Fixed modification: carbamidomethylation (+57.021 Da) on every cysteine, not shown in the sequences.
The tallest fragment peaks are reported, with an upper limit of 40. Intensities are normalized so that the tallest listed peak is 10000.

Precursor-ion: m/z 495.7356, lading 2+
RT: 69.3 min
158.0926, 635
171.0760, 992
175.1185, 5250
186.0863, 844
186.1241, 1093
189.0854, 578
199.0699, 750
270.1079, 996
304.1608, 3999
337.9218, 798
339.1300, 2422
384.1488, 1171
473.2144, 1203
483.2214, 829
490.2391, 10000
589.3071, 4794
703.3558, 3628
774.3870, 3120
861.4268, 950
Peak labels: 175.1185 [y1], 304.1608 [y2], 490.2391 [y3], 589.3071 [y4], 703.3558 [y5], 774.3870 [y6], 861.4268 [y7], 158.0926 [y1-NH3], 473.2144 [y3-NH3], 199.0699 [b2-H2O], 270.1079 [b3-H2O], 384.1488 [b4-H2O], 483.2214 [b5-H2O], 189.0854 [a2], 186.0863 [int(AN)]
Call: ESANVWER [99%]
PTMs: none
Elemental formula: C42H63N13O15
Theoretical neutral mass: 989.4567 Da
Bonds covered: 7 of 7
Observed mass: 989.457 Da

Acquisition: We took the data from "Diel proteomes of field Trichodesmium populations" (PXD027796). Experimental condition: organism: Trichodesmium; material: colonies of mixed morphology; setting: open ocean surface, subtropical Atlantic; extract: SDS protein extract, tryptic digest. Digestion of the proteins employed trypsin. Acquisition instrument: Q Exactive HF.